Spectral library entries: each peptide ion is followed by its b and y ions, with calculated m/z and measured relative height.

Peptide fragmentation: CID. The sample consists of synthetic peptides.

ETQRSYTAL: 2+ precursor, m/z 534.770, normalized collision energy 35
#1 (203.139 0.30) y2
#2 (231.098 0.02) b2
#3 (258.132 0.01) b4++
#4 (301.648 0.01) b5++
#5 (304.187 0.19) y3
#6 (355.695 0.01) y6++
#7 (359.156 0.01) b3
#8 (383.180 0.01) b6++
#9 (419.725 0.02) y7++
#10 (433.704 0.12) b7++
#11 (467.250 0.07) y4
#12 (469.222 1.00) b8++
#13 (470.248 0.38) y8++
#14 (515.257 0.07) b4
#15 (554.282 0.04) y5
#16 (602.289 0.05) b5
#17 (710.383 0.07) y6
#18 (765.353 0.26) b6
#19 (838.442 0.08) y7
#20 (866.400 0.39) b7
#21 (937.437 0.22) b8
#22 (939.489 0.01) y8

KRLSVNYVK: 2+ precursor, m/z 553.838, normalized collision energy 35
#1 (243.163 0.01) b4++
#2 (246.181 0.16) y2
#3 (262.147 0.01) y4++
#4 (285.203 0.10) b2
#5 (349.719 0.04) b6++
#6 (355.198 0.01) y6++
#7 (398.287 0.05) b3
#8 (409.245 0.14) y3
#9 (431.251 0.39) b7++
#10 (480.785 0.70) b8++
#11 (485.319 0.05) b4
#12 (489.790 0.60) y8++
#13 (523.287 0.17) y4
#14 (584.388 0.22) b5
#15 (622.356 0.04) y5
#16 (698.431 0.25) b6
#17 (709.388 0.04) y6
#18 (822.472 0.15) y7
#19 (861.494 0.44) b7
#20 (960.562 1.00) b8
#21 (978.573 0.14) y8

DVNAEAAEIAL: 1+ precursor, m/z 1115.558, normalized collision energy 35
#1 (316.223 0.01) y3
#2 (329.146 0.01) b3
#3 (400.183 0.01) b4
#4 (445.266 0.01) y4
#5 (516.303 0.01) y5
#6 (529.225 0.01) b5
#7 (587.340 0.01) y6
#8 (600.262 0.04) b6
#9 (671.299 0.06) b7
#10 (716.383 0.01) y7
#11 (787.420 0.01) y8
#12 (800.342 0.32) b8
#13 (901.463 0.01) y9
#14 (913.426 0.99) b9
#15 (984.463 1.00) b10
#16 (1000.531 0.01) y10

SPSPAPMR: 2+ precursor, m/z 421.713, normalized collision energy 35
#1 (175.119 0.14) y1
#2 (185.092 0.37) b2
#3 (272.124 0.19) b3
#4 (286.155 0.19) y5++
#5 (306.159 0.01) y2
#6 (329.671 1.00) y6++
#7 (369.177 0.02) b4
#8 (378.197 0.20) y7++
#9 (403.212 0.41) y3
#10 (440.214 0.03) b5
#11 (474.249 0.14) y4
#12 (537.267 0.01) b6
#13 (571.302 0.90) y5
#14 (658.334 0.39) y6
#15 (668.307 0.02) b7
#16 (755.387 0.01) y7

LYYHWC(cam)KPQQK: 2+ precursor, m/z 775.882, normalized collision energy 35
#1 (275.171 0.05) y2
#2 (277.155 0.09) b2
#3 (394.708 0.01) y6++
#4 (403.230 0.03) y3
#5 (440.218 0.03) b3
#6 (462.197 0.01) b6++
#7 (500.283 0.96) y4
#8 (526.245 0.01) b7++
#9 (556.277 0.67) y8++
#10 (574.771 0.02) b8++
#11 (577.277 0.34) b4
#12 (628.378 0.27) y5
#13 (637.809 1.00) y9++
#14 (638.800 0.19) b9++
#15 (702.830 0.35) b10++
#16 (719.340 0.26) y10++
#17 (763.356 0.39) b5
#18 (788.408 0.47) y6
#19 (923.387 0.41) b6
#20 (974.488 0.98) y7
#21 (1051.482 0.60) b7
#22 (1111.547 0.29) y8
#23 (1148.535 0.03) b8
#24 (1274.610 0.11) y9
#25 (1276.593 0.15) b9
#26 (1404.652 0.03) b10
#27 (1437.673 0.01) y10

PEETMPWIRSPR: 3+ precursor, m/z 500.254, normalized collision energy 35
#1 (175.119 0.01) y1
#2 (180.106 0.01) y3++
#3 (227.103 0.09) b2
#4 (258.156 0.01) y4++
#5 (272.172 0.01) y2
#6 (356.145 0.04) b3
#7 (359.204 0.01) y3
#8 (407.738 0.01) y6++
#9 (456.264 0.12) y7++
#10 (457.193 0.06) b4
#11 (515.305 0.01) y4
#12 (521.784 0.06) y8++
#13 (572.308 0.17) y9++
#14 (588.233 0.01) b5
#15 (614.295 0.01) b10++
#16 (628.389 0.12) y5
#17 (636.830 1.00) y10++
#18 (662.821 0.01) b11++
#19 (685.286 0.01) b6
#20 (701.351 0.53) y11++
#21 (814.468 0.01) y6
#22 (871.365 0.01) b7
#23 (911.521 0.01) y7
#24 (984.450 0.01) b8
#25 (1227.583 0.01) b10

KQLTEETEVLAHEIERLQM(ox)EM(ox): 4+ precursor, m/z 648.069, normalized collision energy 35
#1 (236.150 0.01) b4++
#2 (257.161 0.01) b2
#3 (295.096 0.03) y2
#4 (300.671 0.01) b5++
#5 (365.193 0.01) b6++
#6 (370.245 0.01) b3
#7 (415.716 0.01) b7++
#8 (420.191 0.01) y6++
#9 (442.131 0.08) y3
#10 (449.873 0.01) y10+++
#11 (460.577 0.01) b12+++
#12 (471.293 0.04) b4
#13 (473.552 0.01) y11+++
#14 (480.238 0.03) b8++
#15 (484.712 0.01) y7++
#16 (503.591 0.01) b13+++
#17 (511.246 0.01) y12+++
#18 (529.772 0.02) b9++
#19 (541.254 0.01) y8++
#20 (541.286 0.01) b14+++
#21 (544.269 0.02) y13+++
#22 (570.190 0.03) y4
#23 (584.300 0.02) b15+++
#24 (587.283 0.01) y14+++
#25 (600.335 0.03) b5
#26 (605.776 0.02) y9++
#27 (620.966 0.04) y15+++
#28 (621.832 0.02) b11++
#29 (636.334 0.04) b16+++
#30 (663.980 0.01) y16+++
#31 (674.305 0.17) y10++
#32 (683.274 0.03) y5
#33 (690.362 0.01) b12++
#34 (709.824 0.06) y11++
#35 (729.378 0.04) b6
#36 (740.677 0.01) y18+++
#37 (754.883 0.04) b13++
#38 (766.366 1.00) y12++
#39 (778.372 0.01) y19+++
#40 (811.425 0.03) b14++
#41 (815.900 0.14) y13++
#42 (821.058 0.04) y20+++
#43 (830.425 0.02) b7
#44 (839.375 0.02) y6
#45 (875.947 0.01) b15++
#46 (880.421 0.06) y14++
#47 (930.945 0.02) y15++
#48 (953.997 0.01) b16++
#49 (959.468 0.04) b8
#50 (968.418 0.01) y7
#51 (995.466 0.01) y16++
#52 (1010.539 0.03) b17++
#53 (1058.536 0.02) b9
#54 (1074.568 0.01) b18++
#55 (1081.502 0.01) y8
#56 (1110.512 0.01) y18++
#57 (1171.620 0.01) b10
#58 (1210.544 0.01) y9
#59 (1212.607 0.01) b20++
#60 (1242.658 0.01) b11
#61 (1418.640 0.01) y11

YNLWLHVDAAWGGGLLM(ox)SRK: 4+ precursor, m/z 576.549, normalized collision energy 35
#1 (217.460 0.02) y5+++
#2 (255.155 0.02) y6+++
#3 (269.144 0.01) y4++
#4 (274.162 0.01) y7+++
#5 (278.114 0.91) b2
#6 (293.169 0.01) y8+++
#7 (303.214 0.01) y2
#8 (312.176 0.02) y9+++
#9 (325.686 0.02) y5++
#10 (374.203 0.21) y10+++
#11 (382.228 0.01) y6++
#12 (390.246 0.10) y3
#13 (391.198 0.25) b3
#14 (397.882 0.07) y11+++
#15 (414.214 0.10) b6++
#16 (421.561 0.03) y12+++
#17 (439.250 0.14) y8++
#18 (463.748 0.10) b7++
#19 (467.761 0.76) y9++
#20 (521.261 0.07) b8++
#21 (537.281 0.09) y4
#22 (556.780 0.25) b9++
#23 (560.800 0.89) y10++
#24 (576.307 0.01) y16+++
#25 (596.319 0.09) y11++
#26 (631.837 0.39) y12++
#27 (650.365 0.12) y5
#28 (685.338 0.08) b11++
#29 (689.351 0.65) y13++
#30 (690.361 0.24) b5
#31 (713.849 0.04) b12++
#32 (719.695 0.05) b19+++
#33 (738.885 1.00) y14++
#34 (742.359 0.07) b13++
#35 (763.449 0.07) y6
#36 (770.870 0.06) b14++
#37 (807.414 0.40) y15++
#38 (820.471 0.03) y7
#39 (827.412 0.05) b15++
#40 (827.420 0.05) b6
#41 (863.956 0.15) y16++
#42 (877.492 0.02) y8
#43 (926.488 0.02) b7
#44 (934.514 0.04) y9
#45 (956.996 0.05) y17++
#46 (957.472 0.05) b17++
#47 (1000.988 0.01) b18++
#48 (1013.538 0.01) y18++
#49 (1041.515 0.01) b8
#50 (1070.560 0.01) y19++
#51 (1112.552 0.01) b9
#52 (1120.593 0.01) y10
#53 (1183.589 0.03) b10
#54 (1191.630 0.01) y11
#55 (1262.667 0.01) y12
#56 (1377.694 0.01) y13

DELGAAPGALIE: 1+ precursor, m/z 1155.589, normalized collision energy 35
#1 (358.161 0.01) b3
#2 (374.229 0.01) y3
#3 (415.182 0.01) b4
#4 (445.266 0.01) y4
#5 (486.219 0.01) b5
#6 (502.287 0.01) y5
#7 (557.257 0.03) b6
#8 (599.340 1.00) y6
#9 (654.309 0.01) b7
#10 (670.377 0.19) y7
#11 (711.331 0.01) b8
#12 (741.414 0.02) y8
#13 (782.368 0.16) b9
#14 (798.436 0.04) y9
#15 (895.452 0.38) b10
#16 (911.520 0.10) y10
#17 (1008.536 0.65) b11
#18 (1040.562 0.04) y11

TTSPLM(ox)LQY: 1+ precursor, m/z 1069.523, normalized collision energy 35
#1 (310.140 0.01) y2
#2 (387.187 0.01) b4
#3 (423.224 0.02) y3
#4 (500.271 0.02) b5
#5 (570.259 0.08) y4
#6 (647.307 0.22) b6
#7 (683.343 0.02) y5
#8 (760.391 0.17) b7
#9 (780.396 1.00) y6
#10 (867.428 0.56) y7
#11 (888.450 0.78) b8
#12 (968.476 0.01) y8

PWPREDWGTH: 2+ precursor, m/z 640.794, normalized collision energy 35
#1 (257.124 0.07) y2
#2 (284.139 0.27) b2
#3 (308.130 0.01) y5++
#4 (314.146 0.05) y3
#5 (381.192 0.02) b3
#6 (391.185 0.01) b6++
#7 (484.225 0.02) b7++
#8 (499.228 0.17) y8++
#9 (500.225 0.83) y4
#10 (537.293 0.04) b4
#11 (563.259 0.02) b9++
#12 (592.268 0.14) y9++
#13 (615.252 0.04) y5
#14 (666.336 0.04) b5
#15 (744.295 0.03) y6
#16 (781.363 1.00) b6
#17 (900.396 0.02) y7
#18 (967.442 0.10) b7
#19 (997.449 0.85) y8
#20 (1024.464 0.10) b8
#21 (1125.511 0.32) b9
#22 (1183.528 0.01) y9

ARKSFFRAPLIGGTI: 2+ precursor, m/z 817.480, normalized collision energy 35
#1 (228.146 0.02) b2
#2 (356.240 0.11) b3
#3 (443.272 0.09) b4
#4 (447.259 0.11) b7++
#5 (449.279 0.05) y9++
#6 (460.277 0.15) y5
#7 (482.777 0.12) b8++
#8 (522.814 0.18) y10++
#9 (531.304 0.16) b9++
#10 (573.361 0.15) y6
#11 (587.846 0.52) b10++
#12 (590.341 0.04) b5
#13 (596.348 0.10) y11++
#14 (644.388 0.15) b11++
#15 (670.413 0.55) y7
#16 (672.899 0.23) b12++
#17 (701.409 0.32) b13++
#18 (737.409 0.52) b6
#19 (741.451 0.40) y8
#20 (751.933 0.89) b14++
#21 (893.510 0.32) b7
#22 (897.552 0.21) y9
#23 (964.548 0.23) b8
#24 (1044.620 0.19) y10
#25 (1061.600 0.07) b9
#26 (1174.684 0.05) b10
#27 (1191.688 0.20) y11
#28 (1278.720 0.36) y12
#29 (1287.768 0.01) b11
#30 (1406.815 1.00) y13

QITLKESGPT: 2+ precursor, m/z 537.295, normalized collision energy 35
#1 (217.118 0.23) y2
#2 (242.150 0.21) b2
#3 (274.140 0.17) y3
#4 (343.198 0.10) b3
#5 (357.213 0.04) b6++
#6 (361.172 0.10) y4
#7 (366.200 0.01) y7++
#8 (416.724 0.45) y8++
#9 (456.282 0.04) b4
#10 (473.266 0.02) y9++
#11 (477.766 0.17) b9++
#12 (490.214 0.14) y5
#13 (584.377 0.02) b5
#14 (618.309 1.00) y6
#15 (713.419 0.05) b6
#16 (731.393 0.27) y7
#17 (800.451 0.05) b7
#18 (832.441 0.88) y8
#19 (857.473 0.05) b8
#20 (945.525 0.01) y9
#21 (954.525 0.02) b9